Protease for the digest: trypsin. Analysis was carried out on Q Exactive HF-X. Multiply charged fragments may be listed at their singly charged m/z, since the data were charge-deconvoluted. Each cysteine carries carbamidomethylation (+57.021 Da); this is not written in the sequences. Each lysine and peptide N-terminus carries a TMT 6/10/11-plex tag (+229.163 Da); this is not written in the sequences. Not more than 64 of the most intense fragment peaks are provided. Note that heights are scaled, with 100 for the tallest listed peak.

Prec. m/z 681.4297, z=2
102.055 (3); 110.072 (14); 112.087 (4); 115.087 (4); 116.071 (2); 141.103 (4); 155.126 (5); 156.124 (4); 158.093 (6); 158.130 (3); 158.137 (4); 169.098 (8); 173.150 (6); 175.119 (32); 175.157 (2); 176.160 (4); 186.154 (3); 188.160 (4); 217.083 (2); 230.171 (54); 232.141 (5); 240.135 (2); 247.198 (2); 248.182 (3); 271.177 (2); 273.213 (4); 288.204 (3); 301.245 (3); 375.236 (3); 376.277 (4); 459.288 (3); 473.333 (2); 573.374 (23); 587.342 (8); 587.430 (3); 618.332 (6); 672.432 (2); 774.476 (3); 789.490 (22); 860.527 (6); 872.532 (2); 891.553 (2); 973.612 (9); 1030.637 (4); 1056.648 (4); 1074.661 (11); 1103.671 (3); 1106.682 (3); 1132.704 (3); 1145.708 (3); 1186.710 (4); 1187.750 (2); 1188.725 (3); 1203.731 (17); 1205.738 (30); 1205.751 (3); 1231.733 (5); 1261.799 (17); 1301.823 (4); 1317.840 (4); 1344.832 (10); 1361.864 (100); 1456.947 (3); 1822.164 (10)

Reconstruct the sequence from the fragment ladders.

The precursor has m/z 681.4297 and charge 2+, which gives a neutral mass of 1360.845 Da.

y ions read from the C-terminal end; the starting point is water plus a proton (19.018):
y1 175.119: +156.101 = R
y2 288.204: +113.085 = L/I
y(n) 573.374: +285.170 = an unassigned stretch
Gap from the last y ion to MH+: 788.48 = an unassigned stretch

b series | from N-terminus | start H+ (1.007):
b1 587.430: +586.423 = K(+229.16) with the terminal +229.16
b3 789.490: +202.060 = a gap (could be A + M, or D + S, in either order)
b4 860.527: +71.037 = A
b5 973.612: +113.085 = L/I
b6 1074.661: +101.049 = T
b7 1187.750: +113.089 = L/I
From the end of the b ladder to the whole peptide (MH+, less water): 156.09 = R

These steps get as far as K(202.060 Da)ALTLR, leaving the gaps open. Read L as L or I.

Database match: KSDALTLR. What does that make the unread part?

- SD: calculated 202.059, observed 202.060
Its calculated mass is 1360.844 Da, and the precursor gives 1360.845.

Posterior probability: 0.99
Matched peaks: 112.087 (R-NH3 immonium), 158.093 (y1-NH3), 175.119 (y1), 230.171 (whole tag), 271.177 (y2-NH3), 288.204 (y2), 573.374 (y5), 587.430 (b1), 672.432 (precursor-H2O++), 789.490 (b3), 860.527 (b4), 973.612 (b5), 1056.648 (b6-H2O), 1074.661 (b6), 1187.750 (b7), 1361.864 (precursor)